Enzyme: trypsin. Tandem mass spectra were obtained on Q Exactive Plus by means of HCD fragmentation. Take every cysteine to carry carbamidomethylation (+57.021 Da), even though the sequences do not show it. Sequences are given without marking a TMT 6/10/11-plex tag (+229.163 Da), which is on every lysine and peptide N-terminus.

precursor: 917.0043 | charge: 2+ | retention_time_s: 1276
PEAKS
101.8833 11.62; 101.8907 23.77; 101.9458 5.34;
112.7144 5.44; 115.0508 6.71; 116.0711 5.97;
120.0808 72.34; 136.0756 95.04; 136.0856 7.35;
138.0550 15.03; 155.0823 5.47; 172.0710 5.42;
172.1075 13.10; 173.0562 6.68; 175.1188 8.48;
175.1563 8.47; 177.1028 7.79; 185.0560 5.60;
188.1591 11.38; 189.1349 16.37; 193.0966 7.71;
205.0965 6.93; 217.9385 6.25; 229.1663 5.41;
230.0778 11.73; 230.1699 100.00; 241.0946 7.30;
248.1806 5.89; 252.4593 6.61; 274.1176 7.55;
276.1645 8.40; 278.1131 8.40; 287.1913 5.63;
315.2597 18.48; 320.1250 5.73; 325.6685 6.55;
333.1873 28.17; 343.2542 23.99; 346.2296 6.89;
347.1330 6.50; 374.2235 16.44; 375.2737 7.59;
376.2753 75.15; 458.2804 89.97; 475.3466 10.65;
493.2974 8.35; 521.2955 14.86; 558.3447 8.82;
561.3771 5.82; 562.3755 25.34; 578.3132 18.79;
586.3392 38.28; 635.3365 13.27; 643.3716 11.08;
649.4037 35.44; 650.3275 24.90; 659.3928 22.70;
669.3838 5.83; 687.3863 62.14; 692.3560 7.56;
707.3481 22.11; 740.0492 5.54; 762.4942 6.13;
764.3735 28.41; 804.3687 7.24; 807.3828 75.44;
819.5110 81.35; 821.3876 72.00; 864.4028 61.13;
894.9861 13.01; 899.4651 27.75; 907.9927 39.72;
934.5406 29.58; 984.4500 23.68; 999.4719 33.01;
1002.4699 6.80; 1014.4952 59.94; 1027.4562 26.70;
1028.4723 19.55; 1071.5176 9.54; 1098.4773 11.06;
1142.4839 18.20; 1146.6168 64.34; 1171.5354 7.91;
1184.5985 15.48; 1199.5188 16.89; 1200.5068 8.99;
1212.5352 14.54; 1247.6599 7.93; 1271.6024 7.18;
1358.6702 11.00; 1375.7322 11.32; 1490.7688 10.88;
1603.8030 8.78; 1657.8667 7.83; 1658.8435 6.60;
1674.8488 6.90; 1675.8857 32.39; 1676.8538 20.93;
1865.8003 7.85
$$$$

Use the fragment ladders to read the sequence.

Neutral precursor mass: 1831.994 Da, from m/z 917.0043 at charge 2+.

y series, C-terminal residue first, counted from water plus a proton (19.018):
y1 376.2753: +357.2575 = K(+229.16)
y2 475.3466: +99.0713 = V
y3 562.3755: +87.0289 = S
y4 649.4037: +87.0282 = S
y5 762.4942: +113.0905 = L/I
y6 819.5110: +57.0168 = G
y7 934.5406: +115.0296 = D
y9 1146.6168: +212.0762 = a gap that could be D + P
y10 1247.6599: +101.0431 = T
y11 1375.7322: +128.0723 = Q
y12 1490.7688: +115.0366 = a gap consistent with D
Remainder from the last y ion to MH+: 342.23 = L/I with the terminal +229.16

b-ion series, N-terminus onward, starting at 1.007 (a proton):
b1 343.2542: +342.2469 = L/I with the terminal +229.16
b2 458.2804: +115.0262 = a gap consistent with D
b3 586.3392: +128.0588 = Q
b4 687.3863: +101.0471 = T
b6 899.4651: +212.0788 = a gap that could be D + P
b7 1014.4952: +115.0301 = D
b8 1071.5176: +57.0224 = G
b9 1184.5985: +113.0809 = L/I
b11 1358.6702: +174.0717 = a gap consistent with S + S
(MH+ - H2O) less the final b ion: 456.32 = a gap that could be K(+229.16) + V

The steps fix L[115.0262]QT[212.0788]DGLSSVK, where a mass stands for residues that they leave open. I and L are not distinguished.

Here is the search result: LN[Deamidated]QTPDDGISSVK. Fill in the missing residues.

N[Deamidated] weighs 115.027, for the gap of 115.0262.
PD weighs 212.080, for the gap of 212.0788.
The peptide's calculated mass is 1831.993 Da.

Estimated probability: 0.99
Ion assignments: 230.1699: whole tag, 315.2597: a_1, 343.2542: b_1, 376.2753: y_1, 458.2804: b_2, 475.3466: y_2, 558.3447: a_3, 562.3755: y_3, 586.3392: b_3, 649.4037: y_4, 659.3928: a_4, 669.3838: b_4-H2O, 687.3863: b_4, 762.4942: y_5, 819.5110: y_6, 899.4651: b_6, 907.9927: precursor-H2O 2+, 934.5406: y_7, 1014.4952: b_7, 1071.5176: b_8, 1146.6168: y_9, 1184.5985: b_9, 1247.6599: y_10, 1358.6702: b_11, 1375.7322: y_11, 1490.7688: y_12